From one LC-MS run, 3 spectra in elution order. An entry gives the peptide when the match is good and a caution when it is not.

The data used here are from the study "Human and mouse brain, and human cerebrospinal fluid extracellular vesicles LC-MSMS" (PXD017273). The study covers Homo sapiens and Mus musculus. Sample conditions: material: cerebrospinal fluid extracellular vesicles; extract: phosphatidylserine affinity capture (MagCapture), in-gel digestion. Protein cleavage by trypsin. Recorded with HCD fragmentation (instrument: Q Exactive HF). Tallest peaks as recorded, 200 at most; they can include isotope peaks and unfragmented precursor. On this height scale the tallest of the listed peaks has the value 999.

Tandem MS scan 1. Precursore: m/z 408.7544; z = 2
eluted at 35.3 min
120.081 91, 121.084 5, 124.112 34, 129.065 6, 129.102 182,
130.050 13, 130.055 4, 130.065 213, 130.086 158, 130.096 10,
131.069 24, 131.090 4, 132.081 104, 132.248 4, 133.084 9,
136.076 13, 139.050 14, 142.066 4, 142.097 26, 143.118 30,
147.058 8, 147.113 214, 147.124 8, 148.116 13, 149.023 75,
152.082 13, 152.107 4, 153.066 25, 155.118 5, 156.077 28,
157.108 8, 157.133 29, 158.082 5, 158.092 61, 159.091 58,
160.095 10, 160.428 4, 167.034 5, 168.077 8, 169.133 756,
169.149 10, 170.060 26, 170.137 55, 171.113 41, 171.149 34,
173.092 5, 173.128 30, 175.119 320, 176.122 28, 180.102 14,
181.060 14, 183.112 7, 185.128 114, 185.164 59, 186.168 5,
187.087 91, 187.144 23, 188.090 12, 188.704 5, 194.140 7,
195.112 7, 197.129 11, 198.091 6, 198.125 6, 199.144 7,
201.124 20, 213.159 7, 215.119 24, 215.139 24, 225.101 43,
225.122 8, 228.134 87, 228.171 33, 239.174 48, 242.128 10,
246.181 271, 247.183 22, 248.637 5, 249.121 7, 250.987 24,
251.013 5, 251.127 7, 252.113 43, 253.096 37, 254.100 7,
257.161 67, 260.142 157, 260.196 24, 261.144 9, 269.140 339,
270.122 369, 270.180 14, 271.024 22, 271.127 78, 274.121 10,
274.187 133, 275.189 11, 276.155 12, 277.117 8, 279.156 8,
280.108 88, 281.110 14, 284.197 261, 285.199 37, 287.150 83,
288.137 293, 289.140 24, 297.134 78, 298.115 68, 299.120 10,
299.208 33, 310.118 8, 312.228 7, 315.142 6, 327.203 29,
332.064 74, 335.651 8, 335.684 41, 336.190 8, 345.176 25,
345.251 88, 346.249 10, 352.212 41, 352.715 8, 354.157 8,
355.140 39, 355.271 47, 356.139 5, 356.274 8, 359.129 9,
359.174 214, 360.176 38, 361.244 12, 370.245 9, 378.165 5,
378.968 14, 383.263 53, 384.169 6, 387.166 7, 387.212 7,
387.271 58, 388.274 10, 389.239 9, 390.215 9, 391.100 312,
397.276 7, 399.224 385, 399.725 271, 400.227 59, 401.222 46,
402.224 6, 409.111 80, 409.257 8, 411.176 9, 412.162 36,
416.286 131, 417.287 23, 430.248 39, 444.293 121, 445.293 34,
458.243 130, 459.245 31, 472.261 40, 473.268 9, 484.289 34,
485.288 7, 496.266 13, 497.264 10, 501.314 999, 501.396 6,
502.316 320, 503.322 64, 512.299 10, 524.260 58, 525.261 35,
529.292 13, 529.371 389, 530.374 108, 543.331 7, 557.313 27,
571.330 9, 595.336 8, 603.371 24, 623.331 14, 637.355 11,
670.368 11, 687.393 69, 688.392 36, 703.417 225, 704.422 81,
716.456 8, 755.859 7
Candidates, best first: no peptide assigned

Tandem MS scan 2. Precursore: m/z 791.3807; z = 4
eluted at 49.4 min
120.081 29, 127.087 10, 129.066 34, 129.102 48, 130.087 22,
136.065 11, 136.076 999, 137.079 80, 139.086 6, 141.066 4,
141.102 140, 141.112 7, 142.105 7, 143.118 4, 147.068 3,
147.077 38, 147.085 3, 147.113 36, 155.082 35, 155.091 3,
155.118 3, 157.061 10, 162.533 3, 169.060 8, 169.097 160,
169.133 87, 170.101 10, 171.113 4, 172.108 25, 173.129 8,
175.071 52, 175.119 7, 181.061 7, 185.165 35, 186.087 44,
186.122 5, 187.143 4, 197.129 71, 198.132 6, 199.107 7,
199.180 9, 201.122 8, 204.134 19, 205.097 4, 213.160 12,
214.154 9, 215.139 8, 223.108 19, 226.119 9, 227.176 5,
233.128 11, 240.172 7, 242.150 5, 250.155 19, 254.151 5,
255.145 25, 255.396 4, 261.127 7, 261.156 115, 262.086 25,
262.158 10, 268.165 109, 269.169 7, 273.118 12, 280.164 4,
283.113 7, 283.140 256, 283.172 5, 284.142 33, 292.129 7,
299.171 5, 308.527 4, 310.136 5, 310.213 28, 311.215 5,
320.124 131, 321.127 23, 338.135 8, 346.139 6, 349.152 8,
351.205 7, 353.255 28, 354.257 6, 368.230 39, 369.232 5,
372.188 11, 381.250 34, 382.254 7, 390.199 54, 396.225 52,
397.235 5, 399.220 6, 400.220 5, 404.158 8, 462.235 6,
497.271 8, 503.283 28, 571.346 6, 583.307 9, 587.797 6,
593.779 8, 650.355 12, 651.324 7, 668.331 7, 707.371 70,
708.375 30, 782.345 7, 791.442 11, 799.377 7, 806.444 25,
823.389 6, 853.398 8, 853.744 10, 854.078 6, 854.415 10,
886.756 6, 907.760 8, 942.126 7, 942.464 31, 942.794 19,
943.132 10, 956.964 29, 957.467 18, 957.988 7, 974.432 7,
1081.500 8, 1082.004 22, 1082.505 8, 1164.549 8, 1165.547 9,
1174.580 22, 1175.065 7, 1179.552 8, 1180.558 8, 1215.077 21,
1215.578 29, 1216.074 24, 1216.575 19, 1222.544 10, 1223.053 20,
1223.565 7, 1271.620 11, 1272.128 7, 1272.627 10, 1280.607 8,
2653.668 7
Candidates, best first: unknown

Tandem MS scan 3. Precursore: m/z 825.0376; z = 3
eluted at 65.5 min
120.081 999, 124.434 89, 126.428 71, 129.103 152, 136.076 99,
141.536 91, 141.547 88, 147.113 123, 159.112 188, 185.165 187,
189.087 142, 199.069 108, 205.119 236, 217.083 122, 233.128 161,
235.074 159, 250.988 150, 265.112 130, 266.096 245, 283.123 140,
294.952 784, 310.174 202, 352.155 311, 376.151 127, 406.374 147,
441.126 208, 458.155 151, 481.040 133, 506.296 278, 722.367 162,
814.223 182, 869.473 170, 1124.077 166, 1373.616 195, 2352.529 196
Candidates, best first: none found